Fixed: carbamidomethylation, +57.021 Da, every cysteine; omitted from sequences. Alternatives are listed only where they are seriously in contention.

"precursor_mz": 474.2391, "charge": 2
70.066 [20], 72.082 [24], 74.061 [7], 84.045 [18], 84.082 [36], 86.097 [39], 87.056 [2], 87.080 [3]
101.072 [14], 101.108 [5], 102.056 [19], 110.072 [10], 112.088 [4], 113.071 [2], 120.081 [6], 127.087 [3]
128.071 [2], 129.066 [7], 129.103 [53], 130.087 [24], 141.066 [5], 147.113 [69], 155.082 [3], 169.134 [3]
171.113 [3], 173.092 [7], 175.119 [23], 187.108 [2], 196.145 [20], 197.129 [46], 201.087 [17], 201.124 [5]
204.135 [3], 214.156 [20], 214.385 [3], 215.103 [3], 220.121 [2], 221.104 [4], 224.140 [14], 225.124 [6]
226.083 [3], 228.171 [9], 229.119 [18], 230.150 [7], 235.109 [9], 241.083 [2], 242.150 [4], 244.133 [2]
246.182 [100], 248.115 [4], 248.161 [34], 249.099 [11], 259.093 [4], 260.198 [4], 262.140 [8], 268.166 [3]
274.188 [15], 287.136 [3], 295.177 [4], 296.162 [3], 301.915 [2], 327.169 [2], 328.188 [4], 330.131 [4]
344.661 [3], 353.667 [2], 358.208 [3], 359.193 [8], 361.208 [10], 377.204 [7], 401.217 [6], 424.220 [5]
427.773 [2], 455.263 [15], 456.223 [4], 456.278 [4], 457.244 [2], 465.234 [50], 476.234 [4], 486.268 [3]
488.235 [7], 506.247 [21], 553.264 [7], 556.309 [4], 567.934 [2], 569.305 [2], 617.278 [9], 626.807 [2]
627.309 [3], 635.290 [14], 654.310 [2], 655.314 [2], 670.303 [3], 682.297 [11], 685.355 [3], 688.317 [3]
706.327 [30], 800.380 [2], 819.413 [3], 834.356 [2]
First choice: QLAEEETK (99%)
Calculated mass: 946.4607 Da; Precursor error: +3.1 ppm; Backbone bonds with an ion: 7 of 7; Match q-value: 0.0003; Source protein: E3 ubiquitin-protein ligase HUWE1 (HUWE1, Q7Z6Z7); Location: 2696-2703; Organism: Homo sapiens
Peak assignments: 74.061 -> T immonium | 84.045 -> E-H2O immonium | 84.082 -> K-NH3 immonium | 86.097 -> L/I immonium | 101.072 -> a1 | 101.108 -> K immonium | 102.056 -> E immonium | 129.103 -> y1-H2O | 130.087 -> y1-NH3 | 147.113 -> y1 | 214.156 -> a2 | 224.140 -> b2-H2O | 225.124 -> b2-NH3 | 230.150 -> y2-H2O | 242.150 -> b2 | 248.161 -> y2 | 295.177 -> b3-H2O | 296.162 -> b3-NH3 | 330.131 -> int AEE | 344.661 -> y6-H2O 2+ | 353.667 -> y6 2+ | 359.193 -> y3-H2O | 377.204 -> y3 | 424.220 -> b4-H2O | 465.234 -> parent-H2O 2+ | 488.235 -> y4-H2O | 506.247 -> y4 | 553.264 -> b5-H2O | 617.278 -> y5-H2O | 635.290 -> y5 | 688.317 -> y6-H2O | 706.327 -> y6 | 819.413 -> y7

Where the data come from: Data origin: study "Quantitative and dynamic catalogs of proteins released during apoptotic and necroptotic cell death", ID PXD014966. This sample is of Homo sapiens origin. Conditions of this sample: time: 7 h; method: label-free. The protein sample was treated with trypsin for digestion. Peptides were fragmented with HCD.